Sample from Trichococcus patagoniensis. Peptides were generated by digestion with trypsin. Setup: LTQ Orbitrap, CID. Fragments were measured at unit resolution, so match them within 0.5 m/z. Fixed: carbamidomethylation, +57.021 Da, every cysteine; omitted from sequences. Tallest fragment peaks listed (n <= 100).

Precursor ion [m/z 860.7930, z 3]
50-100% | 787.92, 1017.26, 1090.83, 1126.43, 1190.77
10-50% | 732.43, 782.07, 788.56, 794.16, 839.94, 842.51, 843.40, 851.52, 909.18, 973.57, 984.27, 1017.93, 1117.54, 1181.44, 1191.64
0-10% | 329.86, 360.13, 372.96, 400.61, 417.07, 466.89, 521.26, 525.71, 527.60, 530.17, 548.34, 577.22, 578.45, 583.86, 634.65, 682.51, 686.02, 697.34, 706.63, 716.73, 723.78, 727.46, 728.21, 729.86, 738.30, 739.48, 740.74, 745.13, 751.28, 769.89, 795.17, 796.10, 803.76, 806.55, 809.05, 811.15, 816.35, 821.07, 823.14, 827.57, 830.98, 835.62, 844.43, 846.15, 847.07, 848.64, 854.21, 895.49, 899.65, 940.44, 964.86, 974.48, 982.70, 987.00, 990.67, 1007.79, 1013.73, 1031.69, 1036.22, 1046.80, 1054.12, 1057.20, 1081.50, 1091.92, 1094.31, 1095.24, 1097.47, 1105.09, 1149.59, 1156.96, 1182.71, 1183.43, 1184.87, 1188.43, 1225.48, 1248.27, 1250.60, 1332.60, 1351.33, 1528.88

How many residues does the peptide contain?
Number of residues: 23.

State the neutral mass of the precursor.
Neutral mass = 3 × (m/z − 1.00728) = 2579.357 Da.

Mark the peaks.
b5+ at 548.34 | y20+++ at 751.28 | y21+++ at 794.16 | y14++ at 823.14 | y15-H2O++ at 842.51 | y15++ at 851.52 | y16++ at 909.18 | y17++ at 973.57 | y18++ at 1017.26 | y19++ at 1090.83 | y20-NH3++ or y20-H2O++ at 1117.54 | y20++ at 1126.43 | y21++ at 1190.77

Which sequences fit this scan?
SIEAM(ox)SEDGTFELLPKKEVSILK [0.99]